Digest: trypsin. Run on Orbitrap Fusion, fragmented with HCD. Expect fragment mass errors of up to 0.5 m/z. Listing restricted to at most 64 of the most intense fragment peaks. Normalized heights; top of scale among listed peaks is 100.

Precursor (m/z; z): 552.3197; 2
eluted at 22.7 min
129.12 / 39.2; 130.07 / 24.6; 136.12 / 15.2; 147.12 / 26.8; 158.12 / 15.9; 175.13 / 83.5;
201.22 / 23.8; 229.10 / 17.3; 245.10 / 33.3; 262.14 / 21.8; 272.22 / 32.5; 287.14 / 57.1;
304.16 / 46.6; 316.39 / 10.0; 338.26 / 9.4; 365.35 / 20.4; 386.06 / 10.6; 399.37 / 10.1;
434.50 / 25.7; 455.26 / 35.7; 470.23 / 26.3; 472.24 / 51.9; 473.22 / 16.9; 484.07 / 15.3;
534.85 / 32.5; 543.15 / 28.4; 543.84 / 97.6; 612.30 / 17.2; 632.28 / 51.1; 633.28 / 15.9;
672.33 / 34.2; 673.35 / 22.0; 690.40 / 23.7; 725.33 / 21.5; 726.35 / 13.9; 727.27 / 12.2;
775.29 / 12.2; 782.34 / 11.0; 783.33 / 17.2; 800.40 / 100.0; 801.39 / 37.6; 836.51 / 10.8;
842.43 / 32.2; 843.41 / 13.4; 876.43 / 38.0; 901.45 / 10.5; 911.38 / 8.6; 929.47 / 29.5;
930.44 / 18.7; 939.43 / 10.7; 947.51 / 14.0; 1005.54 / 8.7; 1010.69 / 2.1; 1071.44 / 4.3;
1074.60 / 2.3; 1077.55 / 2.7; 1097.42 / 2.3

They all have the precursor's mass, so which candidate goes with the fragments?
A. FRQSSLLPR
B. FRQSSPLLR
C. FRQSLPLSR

C
b and y ion matches: 6 for A, 5 for B and 11 for C.

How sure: confident
Annotation: 158.12 (y1-NH3+), 175.13 (y1+), 245.10 (y2-NH3+), 262.14 (y2+), 287.14 (b2-NH3+), 304.16 (b2+), 365.35 (b6++), 455.26 (y4-NH3+), 472.24 (y4+), 473.22 (y4+ 13C), 543.15 (parent-H2O++), 632.28 (b5+), 633.28 (b5+ 13C), 672.33 (y6+), 800.40 (y7+), 801.39 (y7+ 13C), 842.43 (b7+), 843.41 (b7+ 13C), 901.45 (a8+), 911.38 (b8-H2O+), 929.47 (b8+), 930.44 (b8+ 13C)